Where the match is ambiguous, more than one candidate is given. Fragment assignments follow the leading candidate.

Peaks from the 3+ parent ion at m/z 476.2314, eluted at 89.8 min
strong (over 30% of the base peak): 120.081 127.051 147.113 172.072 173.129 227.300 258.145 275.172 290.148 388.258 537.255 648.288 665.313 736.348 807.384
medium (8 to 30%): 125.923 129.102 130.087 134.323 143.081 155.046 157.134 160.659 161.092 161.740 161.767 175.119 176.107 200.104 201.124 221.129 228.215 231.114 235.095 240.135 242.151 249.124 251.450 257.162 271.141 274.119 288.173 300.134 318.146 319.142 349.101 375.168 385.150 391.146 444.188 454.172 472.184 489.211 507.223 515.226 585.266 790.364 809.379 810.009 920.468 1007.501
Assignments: 147.113 = y1 +K, 275.172 = y2 +Q, 388.258 = y3 +L, 537.255 = y4 +C(+45.99), 665.313 = y5 +Q, 736.348 = y6 +A, 807.384 = y7 +A, 920.468 = y8 +I, 1007.501 = y9 +S, 172.072 = b2 +GN, 319.142 = b3 +F, 507.223 = b5 +TS, 129.102 = y1-H2O, 130.087 = y1-NH3, 257.162 = y2-H2O, 258.145 = y2-NH3, 648.288 = y5-NH3, 790.364 = y7-NH3, 155.046 = b2-NH3, 489.211 = b5-H2O, 143.081 = AA internal, 173.129 = SI-CO internal, 200.104 = AQ internal, 201.124 = SI internal, 221.129 = FT-CO internal, 231.114 = FT-H2O internal, 242.151 = LQ internal, 249.124 = FT internal, 271.141 = AAQ internal, 349.101 = AQC(+45.99) internal, 391.146 = QC(+45.99)L internal, 120.081 = immonium F
Best hit: GNFTSIAAQC(+45.99)LQK (0.99)
Mods: methylthio (MMTS) blocking on C10 | Formula: C60H99N17O19S2 | Theoretical neutral mass: 1425.6745 Da | Error: -1.5 ppm | Cleavages seen: 11 of 12 | Order not shown by the fragments: G1-N2

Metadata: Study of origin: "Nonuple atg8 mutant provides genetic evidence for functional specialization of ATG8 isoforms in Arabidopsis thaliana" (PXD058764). The analysed material came from Arabidopsis thaliana. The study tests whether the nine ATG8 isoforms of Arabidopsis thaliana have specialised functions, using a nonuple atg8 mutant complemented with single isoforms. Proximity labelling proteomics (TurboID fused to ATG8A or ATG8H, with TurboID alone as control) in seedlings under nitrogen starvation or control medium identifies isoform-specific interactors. Conditions of this sample: strain: Col-0; material: seedlings, 7-day-old; extract: streptavidin pull-down of biotinylated proteins, on-bead trypsin digest. The proteins underwent trypsin digestion. Spectra from Orbitrap Exploris 480, fragmentation method HCD.